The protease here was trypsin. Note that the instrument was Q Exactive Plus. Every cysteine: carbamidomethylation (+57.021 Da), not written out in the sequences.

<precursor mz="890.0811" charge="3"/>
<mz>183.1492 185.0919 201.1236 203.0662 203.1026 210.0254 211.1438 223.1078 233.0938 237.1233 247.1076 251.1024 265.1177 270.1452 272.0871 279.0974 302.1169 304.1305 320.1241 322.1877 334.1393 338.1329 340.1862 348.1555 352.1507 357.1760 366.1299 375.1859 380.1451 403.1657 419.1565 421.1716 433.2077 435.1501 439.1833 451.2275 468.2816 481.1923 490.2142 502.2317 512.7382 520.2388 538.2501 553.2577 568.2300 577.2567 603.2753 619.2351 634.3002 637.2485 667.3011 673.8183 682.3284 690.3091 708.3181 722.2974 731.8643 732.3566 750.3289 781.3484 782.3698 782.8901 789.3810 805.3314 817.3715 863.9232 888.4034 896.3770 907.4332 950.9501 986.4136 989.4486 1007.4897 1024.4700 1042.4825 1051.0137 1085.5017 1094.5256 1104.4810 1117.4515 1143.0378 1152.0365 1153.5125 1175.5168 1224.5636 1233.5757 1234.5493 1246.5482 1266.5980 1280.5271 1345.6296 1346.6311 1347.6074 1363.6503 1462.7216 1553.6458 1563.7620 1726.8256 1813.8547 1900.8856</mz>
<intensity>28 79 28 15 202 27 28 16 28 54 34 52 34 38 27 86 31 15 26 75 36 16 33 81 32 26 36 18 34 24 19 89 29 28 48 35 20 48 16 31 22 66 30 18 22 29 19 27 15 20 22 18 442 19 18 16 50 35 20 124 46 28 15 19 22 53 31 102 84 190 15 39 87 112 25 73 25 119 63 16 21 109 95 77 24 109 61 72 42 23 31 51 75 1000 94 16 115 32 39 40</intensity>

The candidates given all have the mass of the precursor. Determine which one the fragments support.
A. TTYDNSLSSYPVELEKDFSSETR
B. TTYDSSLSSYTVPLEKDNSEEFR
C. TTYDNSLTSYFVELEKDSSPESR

TTYDSSLSSYTVPLEKDNSEEFR, choice B. The matched b and y ions number 5 for A, 29 for B and 5 for C.

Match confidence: confident
Peak annotations: 183.1492 int(PL-28), 185.0919 b2-18, 201.1236 int(SL), 203.0662 int(DS), 203.1026 b2, 211.1438 int(PL), 223.1078 int(SY-28), 233.0938 int(SY-18), 237.1233 int(TY-28), 247.1076 int(TY-18), 251.1024 int(SY), 265.1177 int(TY), 279.0974 int(YD), 320.1241 int(SSY-18), 322.1877 y2, 334.1393 int(SYT-18), 338.1329 int(SSY), 340.1862 int(PLE), 348.1555 b3-18, 352.1507 int(SYT), 366.1299 int(YDS), 375.1859 int(SSLS), 380.1451 int(TYD), 439.1833 int(SSYT), 451.2275 y3, 468.2816 int(PLEK), 481.1923 b4, 512.7382 y8^2, 568.2300 b5, 577.2567 y9^2, 637.2485 b6-18, 667.3011 y5, 673.8183 y11-17^2, 682.3284 y11^2, 731.8643 y12^2, 750.3289 b7-18, 781.3484 y6, 863.9232 y14^2, 896.3770 y7, 907.4332 y15^2, 950.9501 y16^2, 1007.4897 y17^2, 1024.4700 y8, 1042.4825 y18-17^2, 1051.0137 y18^2, 1094.5256 y19^2, 1143.0378 y20-18^2, 1152.0365 y20^2, 1153.5125 y9, 1224.5636 y21-18^2, 1233.5757 y21^2, 1266.5980 y10, 1345.6296 y11-18, 1346.6311 y11-17, 1363.6503 y11, 1462.7216 y12, 1563.7620 y13, 1726.8256 y14, 1813.8547 y15, 1900.8856 y16